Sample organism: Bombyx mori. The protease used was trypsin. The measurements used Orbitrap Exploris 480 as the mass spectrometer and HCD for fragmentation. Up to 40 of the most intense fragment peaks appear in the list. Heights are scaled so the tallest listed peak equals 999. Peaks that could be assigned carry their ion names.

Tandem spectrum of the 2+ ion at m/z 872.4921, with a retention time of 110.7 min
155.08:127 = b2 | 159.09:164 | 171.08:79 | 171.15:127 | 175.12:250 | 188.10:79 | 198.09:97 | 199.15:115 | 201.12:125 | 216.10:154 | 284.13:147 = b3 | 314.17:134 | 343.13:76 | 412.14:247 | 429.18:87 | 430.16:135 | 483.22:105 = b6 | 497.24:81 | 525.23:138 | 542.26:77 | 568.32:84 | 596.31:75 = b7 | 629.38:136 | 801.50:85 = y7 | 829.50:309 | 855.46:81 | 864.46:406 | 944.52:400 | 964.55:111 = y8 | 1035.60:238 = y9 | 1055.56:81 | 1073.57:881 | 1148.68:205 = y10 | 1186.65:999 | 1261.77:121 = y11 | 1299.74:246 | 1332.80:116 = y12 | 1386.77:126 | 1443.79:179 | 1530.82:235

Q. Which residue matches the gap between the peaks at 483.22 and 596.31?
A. The difference is 113.09, which corresponds to leucine or isoleucine (L/I), residue mass 113.08.

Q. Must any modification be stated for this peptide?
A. No reportable modification.

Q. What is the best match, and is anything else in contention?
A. GPEGAALLAYTQQLALK [0.99]
Another precursor seems to contribute: QSSGSIIEDTVNNLIR [z=2] - y1 175.12, b2 216.10, y5 629.38, y7 829.50, y8 944.52, y9 1073.57, y10 1186.65, y11 1299.74, y12 1386.77, y13 1443.79, y14 1530.82